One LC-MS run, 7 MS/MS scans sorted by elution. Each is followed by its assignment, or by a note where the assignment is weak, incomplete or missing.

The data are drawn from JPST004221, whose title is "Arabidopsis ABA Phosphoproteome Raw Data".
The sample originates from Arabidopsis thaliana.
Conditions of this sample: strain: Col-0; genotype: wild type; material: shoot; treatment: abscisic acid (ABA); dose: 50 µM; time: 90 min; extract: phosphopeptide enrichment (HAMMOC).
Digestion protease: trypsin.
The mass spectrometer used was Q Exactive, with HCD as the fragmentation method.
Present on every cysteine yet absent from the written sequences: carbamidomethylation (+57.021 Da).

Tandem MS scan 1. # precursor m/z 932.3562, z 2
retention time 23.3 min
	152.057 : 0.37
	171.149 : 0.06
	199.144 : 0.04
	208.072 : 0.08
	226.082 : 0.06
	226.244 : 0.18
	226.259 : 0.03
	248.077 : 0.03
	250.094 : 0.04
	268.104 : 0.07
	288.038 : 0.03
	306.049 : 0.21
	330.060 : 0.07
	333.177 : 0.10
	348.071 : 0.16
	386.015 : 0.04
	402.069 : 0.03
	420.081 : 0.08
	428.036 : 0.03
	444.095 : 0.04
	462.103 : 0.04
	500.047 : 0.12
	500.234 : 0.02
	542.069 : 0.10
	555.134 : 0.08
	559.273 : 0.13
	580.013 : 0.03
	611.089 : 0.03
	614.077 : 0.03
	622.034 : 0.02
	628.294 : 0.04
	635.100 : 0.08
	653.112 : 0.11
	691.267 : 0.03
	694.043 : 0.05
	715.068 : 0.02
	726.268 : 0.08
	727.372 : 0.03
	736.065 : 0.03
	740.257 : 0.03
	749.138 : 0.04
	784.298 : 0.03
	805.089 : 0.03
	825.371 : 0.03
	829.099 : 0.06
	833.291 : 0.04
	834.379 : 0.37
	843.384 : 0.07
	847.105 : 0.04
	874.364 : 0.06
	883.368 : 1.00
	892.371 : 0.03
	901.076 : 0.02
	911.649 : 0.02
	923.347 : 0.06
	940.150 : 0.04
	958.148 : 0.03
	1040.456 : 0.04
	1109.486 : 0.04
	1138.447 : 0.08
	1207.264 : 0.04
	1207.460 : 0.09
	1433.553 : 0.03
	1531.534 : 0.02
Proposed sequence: VVADDARS[+79.9663]EDS[+79.9663]PEGEK
ID confidence: fairly confident, 90%
Theoretical neutral mass: 1862.6972 Da; Backbone bonds with an ion: 7 of 15; Residues whose order the peaks leave open: A3-D4, A6-R7, S8-D10, P12-E13, G14-K16
Peak assignments:
	152.057 : 0.37 none
	171.149 : 0.06 a_2
	199.144 : 0.04 b_2
	208.072 : 0.08 none
	226.082 : 0.06 none
	226.244 : 0.18 none
	226.259 : 0.03 none
	248.077 : 0.03 none
	250.094 : 0.04 none
	268.104 : 0.07 none
	288.038 : 0.03 none
	306.049 : 0.21 none
	330.060 : 0.07 none
	333.177 : 0.10 y_3
	348.071 : 0.16 none
	386.015 : 0.04 none
	402.069 : 0.03 none
	420.081 : 0.08 none
	428.036 : 0.03 none
	444.095 : 0.04 none
	462.103 : 0.04 none
	500.047 : 0.12 none
	500.234 : 0.02 b_5
	542.069 : 0.10 none
	555.134 : 0.08 none
	559.273 : 0.13 y_5
	580.013 : 0.03 none
	611.089 : 0.03 none
	614.077 : 0.03 none
	622.034 : 0.02 none
	628.294 : 0.04 y_6-H3PO4
	635.100 : 0.08 none
	653.112 : 0.11 none
	691.267 : 0.03 y_12-H3PO4++
	694.043 : 0.05 none
	715.068 : 0.02 none
	726.268 : 0.08 y_6
	727.372 : 0.03 b_7
	736.065 : 0.03 none
	740.257 : 0.03 y_12++
	749.138 : 0.04 none
	784.298 : 0.03 y_14-H3PO4++
	805.089 : 0.03 none
	825.371 : 0.03 none
	829.099 : 0.06 none
	833.291 : 0.04 y_14++
	834.379 : 0.37 none
	843.384 : 0.07 none
	847.105 : 0.04 none
	874.364 : 0.06 none
	883.368 : 1.00 parent-H3PO4++
	892.371 : 0.03 none
	901.076 : 0.02 none
	911.649 : 0.02 none
	923.347 : 0.06 parent-H2O++
	940.150 : 0.04 none
	958.148 : 0.03 none
	1040.456 : 0.04 b_10-H3PO4
	1109.486 : 0.04 none
	1138.447 : 0.08 b_10
	1207.264 : 0.04 none
	1207.460 : 0.09 b_11-H3PO4
	1433.553 : 0.03 b_13-H3PO4
	1531.534 : 0.02 b_13

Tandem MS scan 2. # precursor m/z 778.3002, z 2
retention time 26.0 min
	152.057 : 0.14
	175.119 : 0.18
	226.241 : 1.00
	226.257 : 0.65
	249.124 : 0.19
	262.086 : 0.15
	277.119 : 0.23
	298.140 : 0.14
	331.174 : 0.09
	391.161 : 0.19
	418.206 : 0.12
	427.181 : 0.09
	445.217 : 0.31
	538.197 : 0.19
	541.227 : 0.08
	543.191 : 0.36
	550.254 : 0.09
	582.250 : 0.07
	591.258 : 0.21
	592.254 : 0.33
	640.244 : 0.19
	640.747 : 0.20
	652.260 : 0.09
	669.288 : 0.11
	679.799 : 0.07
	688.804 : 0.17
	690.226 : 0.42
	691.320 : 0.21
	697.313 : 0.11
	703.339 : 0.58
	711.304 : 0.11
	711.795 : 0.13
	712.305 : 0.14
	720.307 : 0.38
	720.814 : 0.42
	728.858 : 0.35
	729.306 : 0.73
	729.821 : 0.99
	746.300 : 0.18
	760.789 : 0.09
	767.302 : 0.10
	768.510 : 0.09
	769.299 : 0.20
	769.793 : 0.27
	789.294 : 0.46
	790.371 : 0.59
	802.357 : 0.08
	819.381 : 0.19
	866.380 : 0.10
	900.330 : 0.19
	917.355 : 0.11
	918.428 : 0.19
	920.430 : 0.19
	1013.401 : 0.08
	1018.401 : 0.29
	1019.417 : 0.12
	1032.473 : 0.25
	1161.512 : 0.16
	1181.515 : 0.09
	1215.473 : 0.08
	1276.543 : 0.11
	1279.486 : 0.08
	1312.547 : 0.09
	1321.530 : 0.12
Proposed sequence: FENM[+15.9949]TQVM[+15.9949]GGSS[+79.9663]R
ID confidence: tentative, 60%
Other candidates: FENM[+15.9949]TQVM[+15.9949]GGS[+79.9663]SR [tentative, 40%]
Peak assignments (top candidate):
	152.057 : 0.14 none
	175.119 : 0.18 y_1
	226.241 : 1.00 none
	226.257 : 0.65 none
	249.124 : 0.19 a_2
	262.086 : 0.15 NM[+15.9949] internal
	277.119 : 0.23 b_2
	298.140 : 0.14 none
	331.174 : 0.09 y_3-H3PO4
	391.161 : 0.19 b_3
	418.206 : 0.12 none
	427.181 : 0.09 none
	445.217 : 0.31 y_5-H3PO4
	538.197 : 0.19 b_4
	541.227 : 0.08 none
	543.191 : 0.36 y_5
	550.254 : 0.09 none
	582.250 : 0.07 none
	591.258 : 0.21 y_11-H3PO4++
	592.254 : 0.33 y_6-H3PO4
	640.244 : 0.19 y_11++
	640.747 : 0.20 y_11++ isotope
	652.260 : 0.09 none
	669.288 : 0.11 none
	679.799 : 0.07 none
	688.804 : 0.17 none
	690.226 : 0.42 y_6
	691.320 : 0.21 y_7-H3PO4
	697.313 : 0.11 none
	703.339 : 0.58 none
	711.304 : 0.11 none
	711.795 : 0.13 none
	712.305 : 0.14 none
	720.307 : 0.38 none
	720.814 : 0.42 none
	728.858 : 0.35 none
	729.306 : 0.73 parent-H3PO4++
	729.821 : 0.99 none
	746.300 : 0.18 parent-CH4SO++
	760.789 : 0.09 none
	767.302 : 0.10 b_6
	768.510 : 0.09 none
	769.299 : 0.20 parent-H2O++
	769.793 : 0.27 parent-NH3++
	789.294 : 0.46 y_7
	790.371 : 0.59 none
	802.357 : 0.08 none
	819.381 : 0.19 y_8-H3PO4
	866.380 : 0.10 b_7
	900.330 : 0.19 y_8-NH3
	917.355 : 0.11 y_8
	918.428 : 0.19 none
	920.430 : 0.19 y_9-H3PO4
	1013.401 : 0.08 b_8
	1018.401 : 0.29 y_9
	1019.417 : 0.12 none
	1032.473 : 0.25 none
	1161.512 : 0.16 none
	1181.515 : 0.09 y_11-H3PO4
	1215.473 : 0.08 none
	1276.543 : 0.11 none
	1279.486 : 0.08 y_11
	1312.547 : 0.09 none
	1321.530 : 0.12 none

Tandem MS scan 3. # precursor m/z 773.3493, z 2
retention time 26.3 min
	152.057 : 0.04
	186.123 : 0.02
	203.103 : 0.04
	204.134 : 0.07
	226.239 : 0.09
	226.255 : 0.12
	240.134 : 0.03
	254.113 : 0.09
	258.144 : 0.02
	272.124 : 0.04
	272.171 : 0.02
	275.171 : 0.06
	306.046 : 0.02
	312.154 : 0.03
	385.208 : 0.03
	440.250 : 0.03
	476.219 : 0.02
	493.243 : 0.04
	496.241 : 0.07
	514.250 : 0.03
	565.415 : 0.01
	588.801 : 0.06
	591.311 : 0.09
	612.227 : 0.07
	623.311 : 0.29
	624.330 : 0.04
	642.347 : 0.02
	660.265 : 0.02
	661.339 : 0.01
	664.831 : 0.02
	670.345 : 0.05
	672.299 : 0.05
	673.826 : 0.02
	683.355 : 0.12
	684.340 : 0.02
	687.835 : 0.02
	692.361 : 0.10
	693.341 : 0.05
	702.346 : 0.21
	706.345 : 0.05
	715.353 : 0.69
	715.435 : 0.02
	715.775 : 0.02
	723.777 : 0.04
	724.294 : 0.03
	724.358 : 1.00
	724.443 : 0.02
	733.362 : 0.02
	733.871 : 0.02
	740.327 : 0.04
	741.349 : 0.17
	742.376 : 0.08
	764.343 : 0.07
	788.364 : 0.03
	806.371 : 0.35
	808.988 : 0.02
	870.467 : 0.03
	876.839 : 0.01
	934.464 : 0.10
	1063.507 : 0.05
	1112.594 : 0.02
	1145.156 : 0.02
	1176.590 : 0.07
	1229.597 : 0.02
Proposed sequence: TTS[+79.9663]LEKPSEAM[+15.9949]AGK
ID confidence: confident, 99%
Theoretical neutral mass: 1544.6793 Da; Backbone bonds with an ion: 8 of 13; Residues whose order the peaks leave open: P7-E9, A10-M11, G13-K14
Peak assignments:
	152.057 : 0.04 none
	186.123 : 0.02 y_2-H2O
	203.103 : 0.04 b_2
	204.134 : 0.07 y_2
	226.239 : 0.09 none
	226.255 : 0.12 none
	240.134 : 0.03 none
	254.113 : 0.09 none
	258.144 : 0.02 y_3-NH3
	272.124 : 0.04 b_3-H3PO4
	272.171 : 0.02 none
	275.171 : 0.06 y_3
	306.046 : 0.02 none
	312.154 : 0.03 none
	385.208 : 0.03 b_4-H3PO4
	440.250 : 0.03 none
	476.219 : 0.02 y_5-NH3
	493.243 : 0.04 y_5
	496.241 : 0.07 none
	514.250 : 0.03 b_5-H3PO4
	565.415 : 0.01 none
	588.801 : 0.06 y_11++
	591.311 : 0.09 none
	612.227 : 0.07 b_5
	623.311 : 0.29 y_12-H3PO4++
	624.330 : 0.04 none
	642.347 : 0.02 b_6-H3PO4
	660.265 : 0.02 none
	661.339 : 0.01 none
	664.831 : 0.02 none
	670.345 : 0.05 none
	672.299 : 0.05 y_12++
	673.826 : 0.02 none
	683.355 : 0.12 none
	684.340 : 0.02 none
	687.835 : 0.02 none
	692.361 : 0.10 none
	693.341 : 0.05 none
	702.346 : 0.21 none
	706.345 : 0.05 none
	715.353 : 0.69 none
	715.435 : 0.02 none
	715.775 : 0.02 none
	723.777 : 0.04 none
	724.294 : 0.03 none
	724.358 : 1.00 parent-H3PO4++
	724.443 : 0.02 none
	733.362 : 0.02 none
	733.871 : 0.02 none
	740.327 : 0.04 b_6
	741.349 : 0.17 parent-CH4SO++
	742.376 : 0.08 y_8-CH4SO
	764.343 : 0.07 parent-H2O++
	788.364 : 0.03 y_8-H2O
	806.371 : 0.35 y_8
	808.988 : 0.02 none
	870.467 : 0.03 y_9-CH4SO
	876.839 : 0.01 none
	934.464 : 0.10 y_9
	1063.507 : 0.05 y_10
	1112.594 : 0.02 y_11-CH4SO
	1145.156 : 0.02 none
	1176.590 : 0.07 y_11
	1229.597 : 0.02 none

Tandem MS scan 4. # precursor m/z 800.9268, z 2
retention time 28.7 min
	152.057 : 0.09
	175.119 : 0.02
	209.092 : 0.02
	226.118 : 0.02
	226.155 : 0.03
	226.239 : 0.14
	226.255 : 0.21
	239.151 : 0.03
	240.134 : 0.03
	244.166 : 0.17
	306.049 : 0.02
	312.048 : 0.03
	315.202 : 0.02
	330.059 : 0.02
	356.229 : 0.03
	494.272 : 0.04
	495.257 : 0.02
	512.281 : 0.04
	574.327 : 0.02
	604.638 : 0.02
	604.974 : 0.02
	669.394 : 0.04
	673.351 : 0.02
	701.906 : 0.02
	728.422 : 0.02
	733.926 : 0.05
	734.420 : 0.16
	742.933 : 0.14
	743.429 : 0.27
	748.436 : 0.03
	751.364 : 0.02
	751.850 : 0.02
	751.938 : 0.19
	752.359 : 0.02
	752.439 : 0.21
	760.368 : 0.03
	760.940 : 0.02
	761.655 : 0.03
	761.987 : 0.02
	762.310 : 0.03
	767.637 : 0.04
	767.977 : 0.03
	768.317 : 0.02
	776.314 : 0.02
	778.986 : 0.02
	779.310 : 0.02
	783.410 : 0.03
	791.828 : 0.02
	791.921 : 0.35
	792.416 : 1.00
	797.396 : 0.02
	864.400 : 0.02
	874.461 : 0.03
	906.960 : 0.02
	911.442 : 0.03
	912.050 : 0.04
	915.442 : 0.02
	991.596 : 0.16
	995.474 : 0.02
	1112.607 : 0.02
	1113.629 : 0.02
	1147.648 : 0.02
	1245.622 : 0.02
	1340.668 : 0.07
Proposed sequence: QKVSS[+79.9663]PPKPVSAAPK
ID confidence: leaning, 65%
Other candidates: QKVS[+79.9663]SPPKPVSAAPK [doubtful, 25%]
Peak assignments (top candidate):
	152.057 : 0.09 none
	175.119 : 0.02 none
	209.092 : 0.02 none
	226.118 : 0.02 none
	226.155 : 0.03 y_2-H2O
	226.239 : 0.14 none
	226.255 : 0.21 none
	239.151 : 0.03 b_2-H2O
	240.134 : 0.03 b_2-NH3
	244.166 : 0.17 y_2
	306.049 : 0.02 none
	312.048 : 0.03 none
	315.202 : 0.02 y_3
	330.059 : 0.02 none
	356.229 : 0.03 b_3
	494.272 : 0.04 none
	495.257 : 0.02 none
	512.281 : 0.04 b_5-H3PO4
	574.327 : 0.02 y_12-H3PO4++
	604.638 : 0.02 none
	604.974 : 0.02 none
	669.394 : 0.04 y_7
	673.351 : 0.02 none
	701.906 : 0.02 none
	728.422 : 0.02 none
	733.926 : 0.05 none
	734.420 : 0.16 none
	742.933 : 0.14 none
	743.429 : 0.27 none
	748.436 : 0.03 none
	751.364 : 0.02 none
	751.850 : 0.02 none
	751.938 : 0.19 parent-H3PO4++
	752.359 : 0.02 none
	752.439 : 0.21 parent-H3PO4++ isotope
	760.368 : 0.03 none
	760.940 : 0.02 none
	761.655 : 0.03 none
	761.987 : 0.02 none
	762.310 : 0.03 none
	767.637 : 0.04 none
	767.977 : 0.03 none
	768.317 : 0.02 none
	776.314 : 0.02 none
	778.986 : 0.02 none
	779.310 : 0.02 none
	783.410 : 0.03 none
	791.828 : 0.02 none
	791.921 : 0.35 parent-H2O++
	792.416 : 1.00 parent-NH3++
	797.396 : 0.02 none
	864.400 : 0.02 none
	874.461 : 0.03 none
	906.960 : 0.02 none
	911.442 : 0.03 none
	912.050 : 0.04 none
	915.442 : 0.02 b_8-NH3
	991.596 : 0.16 y_10
	995.474 : 0.02 none
	1112.607 : 0.02 none
	1113.629 : 0.02 none
	1147.648 : 0.02 y_12-H3PO4
	1245.622 : 0.02 y_12
	1340.668 : 0.07 b_13-NH3

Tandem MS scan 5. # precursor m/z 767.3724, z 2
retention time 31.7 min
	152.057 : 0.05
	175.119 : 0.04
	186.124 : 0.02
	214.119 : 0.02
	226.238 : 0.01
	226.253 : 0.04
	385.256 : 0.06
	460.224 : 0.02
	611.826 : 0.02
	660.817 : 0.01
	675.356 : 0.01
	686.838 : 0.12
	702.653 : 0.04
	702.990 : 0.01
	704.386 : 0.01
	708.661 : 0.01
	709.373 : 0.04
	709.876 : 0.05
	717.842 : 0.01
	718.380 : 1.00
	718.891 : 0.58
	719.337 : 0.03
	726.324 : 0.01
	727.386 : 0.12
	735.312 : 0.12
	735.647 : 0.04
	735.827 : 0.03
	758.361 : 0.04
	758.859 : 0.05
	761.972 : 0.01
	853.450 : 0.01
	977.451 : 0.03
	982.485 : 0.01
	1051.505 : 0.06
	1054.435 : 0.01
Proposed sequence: NVFQAHRES[+79.9663]PIR
ID confidence: fairly confident, 90%
Theoretical neutral mass: 1532.7249 Da; Backbone bonds with an ion: 5 of 11; Residues whose order the peaks leave open: N1-V2, F3-R7, P10-I11
Peak assignments:
	152.057 : 0.05 none
	175.119 : 0.04 y_1
	186.124 : 0.02 a_2
	214.119 : 0.02 b_2
	226.238 : 0.01 none
	226.253 : 0.04 none
	385.256 : 0.06 y_3
	460.224 : 0.02 none
	611.826 : 0.02 y_10-H3PO4++
	660.817 : 0.01 y_10++
	675.356 : 0.01 none
	686.838 : 0.12 none
	702.653 : 0.04 none
	702.990 : 0.01 none
	704.386 : 0.01 none
	708.661 : 0.01 none
	709.373 : 0.04 none
	709.876 : 0.05 none
	717.842 : 0.01 none
	718.380 : 1.00 parent-H3PO4++
	718.891 : 0.58 none
	719.337 : 0.03 none
	726.324 : 0.01 none
	727.386 : 0.12 none
	735.312 : 0.12 none
	735.647 : 0.04 none
	735.827 : 0.03 none
	758.361 : 0.04 parent-H2O++
	758.859 : 0.05 parent-NH3++
	761.972 : 0.01 none
	853.450 : 0.01 b_7
	977.451 : 0.03 none
	982.485 : 0.01 b_8
	1051.505 : 0.06 b_9-H3PO4
	1054.435 : 0.01 none

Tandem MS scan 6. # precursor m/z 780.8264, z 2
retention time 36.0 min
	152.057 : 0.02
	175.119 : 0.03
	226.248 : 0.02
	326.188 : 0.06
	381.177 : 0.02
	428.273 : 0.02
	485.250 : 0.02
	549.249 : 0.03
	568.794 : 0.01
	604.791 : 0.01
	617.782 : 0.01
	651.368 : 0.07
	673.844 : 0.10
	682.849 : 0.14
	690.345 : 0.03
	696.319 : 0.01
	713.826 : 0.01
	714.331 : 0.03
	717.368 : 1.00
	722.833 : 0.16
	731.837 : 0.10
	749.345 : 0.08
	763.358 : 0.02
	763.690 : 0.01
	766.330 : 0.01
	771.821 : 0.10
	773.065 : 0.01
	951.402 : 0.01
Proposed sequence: EVS[+79.9663]TLSDPGS[+79.9663]PRR
ID confidence: tentative, 55%
Other candidates: EVST[+79.9663]LSDPGS[+79.9663]PRR [doubtful, 20%]; EVSTLS[+79.9663]DPGS[+79.9663]PRR [doubtful, 10%]
Peak assignments (top candidate):
	152.057 : 0.02 none
	175.119 : 0.03 y_1
	226.248 : 0.02 none
	326.188 : 0.06 y_6-H3PO4++
	381.177 : 0.02 none
	428.273 : 0.02 y_3
	485.250 : 0.02 none
	549.249 : 0.03 none
	568.794 : 0.01 none
	604.791 : 0.01 none
	617.782 : 0.01 y_11-H3PO4++
	651.368 : 0.07 y_6-H3PO4
	673.844 : 0.10 none
	682.849 : 0.14 none
	690.345 : 0.03 none
	696.319 : 0.01 none
	713.826 : 0.01 none
	714.331 : 0.03 b_7-H3PO4
	717.368 : 1.00 none
	722.833 : 0.16 none
	731.837 : 0.10 parent-H3PO4++
	749.345 : 0.08 y_6
	763.358 : 0.02 none
	763.690 : 0.01 none
	766.330 : 0.01 none
	771.821 : 0.10 parent-H2O++
	773.065 : 0.01 none
	951.402 : 0.01 y_8

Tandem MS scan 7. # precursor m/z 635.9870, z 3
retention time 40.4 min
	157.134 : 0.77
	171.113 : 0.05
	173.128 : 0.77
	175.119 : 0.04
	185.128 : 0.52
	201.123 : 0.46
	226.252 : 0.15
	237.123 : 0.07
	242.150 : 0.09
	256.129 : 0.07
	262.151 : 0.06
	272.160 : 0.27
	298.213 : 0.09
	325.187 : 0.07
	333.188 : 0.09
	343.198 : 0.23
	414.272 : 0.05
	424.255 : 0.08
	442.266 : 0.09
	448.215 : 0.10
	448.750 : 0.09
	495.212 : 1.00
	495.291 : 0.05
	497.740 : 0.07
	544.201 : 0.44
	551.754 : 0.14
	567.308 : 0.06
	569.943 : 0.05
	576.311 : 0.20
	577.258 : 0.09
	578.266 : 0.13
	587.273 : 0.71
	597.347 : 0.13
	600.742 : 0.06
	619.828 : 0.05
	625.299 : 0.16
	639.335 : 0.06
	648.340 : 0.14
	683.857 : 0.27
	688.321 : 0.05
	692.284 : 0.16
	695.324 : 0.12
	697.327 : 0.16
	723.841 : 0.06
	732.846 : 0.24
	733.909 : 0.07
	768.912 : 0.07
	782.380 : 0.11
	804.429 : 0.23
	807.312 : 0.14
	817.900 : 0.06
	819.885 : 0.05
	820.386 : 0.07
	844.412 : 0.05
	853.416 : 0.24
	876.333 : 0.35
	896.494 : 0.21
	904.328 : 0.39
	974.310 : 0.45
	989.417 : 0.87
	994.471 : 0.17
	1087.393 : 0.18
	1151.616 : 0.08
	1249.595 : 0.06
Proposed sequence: TVAAVAGSPGTPTTPGS[+79.9663]ARK
ID confidence: fairly confident, 90%
Theoretical neutral mass: 1904.9357 Da; Backbone bonds with an ion: 8 of 19; Residues whose order the peaks leave open: T1-V2, G7-S8, P9-T11, P12-T14, P15-K20
Peak assignments:
	157.134 : 0.77 none
	171.113 : 0.05 VA internal
	173.128 : 0.77 a_2
	175.119 : 0.04 none
	185.128 : 0.52 none
	201.123 : 0.46 b_2
	226.252 : 0.15 none
	237.123 : 0.07 none
	242.150 : 0.09 VAA internal
	256.129 : 0.07 PGT internal
	262.151 : 0.06 none
	272.160 : 0.27 b_3
	298.213 : 0.09 none
	325.187 : 0.07 b_4-H2O
	333.188 : 0.09 none
	343.198 : 0.23 b_4
	414.272 : 0.05 a_5
	424.255 : 0.08 b_5-H2O
	442.266 : 0.09 b_5
	448.215 : 0.10 none
	448.750 : 0.09 y_9-H3PO4++
	495.212 : 1.00 none
	495.291 : 0.05 b_6-H2O
	497.740 : 0.07 y_9++
	544.201 : 0.44 none
	551.754 : 0.14 none
	567.308 : 0.06 none
	569.943 : 0.05 none
	576.311 : 0.20 y_12-H3PO4++
	577.258 : 0.09 none
	578.266 : 0.13 none
	587.273 : 0.71 none
	597.347 : 0.13 y_6-H3PO4
	600.742 : 0.06 none
	619.828 : 0.05 y_13-H3PO4++
	625.299 : 0.16 y_12++
	639.335 : 0.06 none
	648.340 : 0.14 y_14-H3PO4++
	683.857 : 0.27 y_15-H3PO4++
	688.321 : 0.05 y_14-H2O++
	692.284 : 0.16 none
	695.324 : 0.12 y_6
	697.327 : 0.16 y_14++
	723.841 : 0.06 y_15-H2O++
	732.846 : 0.24 y_15++
	733.909 : 0.07 none
	768.912 : 0.07 y_17-H3PO4++
	782.380 : 0.11 y_16++
	804.429 : 0.23 y_18-H3PO4++
	807.312 : 0.14 none
	817.900 : 0.06 y_17++
	819.885 : 0.05 none
	820.386 : 0.07 none
	844.412 : 0.05 y_18-H2O++
	853.416 : 0.24 y_18++
	876.333 : 0.35 none
	896.494 : 0.21 y_9-H3PO4
	904.328 : 0.39 none
	974.310 : 0.45 none
	989.417 : 0.87 none
	994.471 : 0.17 y_9
	1087.393 : 0.18 none
	1151.616 : 0.08 y_12-H3PO4
	1249.595 : 0.06 y_12